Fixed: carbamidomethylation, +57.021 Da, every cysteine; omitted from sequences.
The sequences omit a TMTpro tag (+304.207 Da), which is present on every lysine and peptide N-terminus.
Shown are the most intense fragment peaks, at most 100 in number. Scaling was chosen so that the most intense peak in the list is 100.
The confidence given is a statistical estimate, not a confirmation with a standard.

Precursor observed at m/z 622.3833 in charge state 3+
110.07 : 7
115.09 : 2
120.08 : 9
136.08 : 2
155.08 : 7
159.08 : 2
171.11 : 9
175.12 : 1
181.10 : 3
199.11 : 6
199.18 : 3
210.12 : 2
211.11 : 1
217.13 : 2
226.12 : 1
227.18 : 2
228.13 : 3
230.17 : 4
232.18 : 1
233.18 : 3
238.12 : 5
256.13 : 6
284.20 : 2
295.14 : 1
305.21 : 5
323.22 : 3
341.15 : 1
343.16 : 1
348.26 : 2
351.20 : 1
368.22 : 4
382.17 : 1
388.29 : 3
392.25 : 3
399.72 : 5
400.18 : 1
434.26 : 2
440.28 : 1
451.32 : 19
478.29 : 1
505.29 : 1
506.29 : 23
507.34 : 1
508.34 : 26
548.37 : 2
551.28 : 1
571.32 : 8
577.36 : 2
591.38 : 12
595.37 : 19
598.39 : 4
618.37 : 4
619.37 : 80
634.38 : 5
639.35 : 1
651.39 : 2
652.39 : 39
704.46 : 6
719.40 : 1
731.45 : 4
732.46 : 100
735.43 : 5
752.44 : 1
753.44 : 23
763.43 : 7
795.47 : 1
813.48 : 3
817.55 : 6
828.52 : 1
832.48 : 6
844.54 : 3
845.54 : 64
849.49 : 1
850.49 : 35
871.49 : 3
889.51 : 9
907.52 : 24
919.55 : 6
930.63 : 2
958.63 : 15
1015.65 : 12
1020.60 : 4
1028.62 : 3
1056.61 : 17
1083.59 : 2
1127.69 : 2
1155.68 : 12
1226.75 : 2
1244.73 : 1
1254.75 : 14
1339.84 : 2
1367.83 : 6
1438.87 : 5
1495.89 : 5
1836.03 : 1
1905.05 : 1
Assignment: SNILLLGPTGSGK
Probability: 99%
Error: +0.1 ppm
Explained intensity: 77%
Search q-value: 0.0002
Organism: Rattus norvegicus
Residues the ladder does not order: none
Ions assigned: {"y1": 451.32, "y2": 508.34, "y3": 595.37, "y4": 652.39, "y5": 753.44, "y6": 850.49, "y7": 907.52, "y8": 1020.60, "b1": 392.25, "b2": 506.29, "b3": 619.37, "b4": 732.46, "b5": 845.54, "b6": 958.63, "b7": 1015.65, "y3-H2O": 577.36, "y4-H2O": 634.38, "y5-H2O": 735.43, "y5-H2O++": 368.22, "y6-H2O": 832.48, "y7-H2O": 889.51, "b5-NH3": 828.52, "a2": 478.29, "a3": 591.38, "a4": 704.46, "a5": 817.55, "a6": 930.63, "GP internal": 155.08, "TG internal": 159.08, "LG internal": 171.11, "PT-H2O internal": 181.10, "PT internal": 199.11, "IL-CO internal": 199.18, "IL internal": 227.18, "NI internal": 228.13, "GPT-H2O internal": 238.12, "GPT internal": 256.13, "LLG internal": 284.20, "PTGS internal": 343.16, "PTGSG internal": 400.18, "cleaved tag": 305.21}

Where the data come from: The sample was obtained from Rattus norvegicus. The sample: material: hippocampus; time: aged (70 weeks old at start); tmt mix: ethanol gavage and water gavage rats; fraction: 20. Enzyme: trypsin. MS instrument: Q Exactive HF.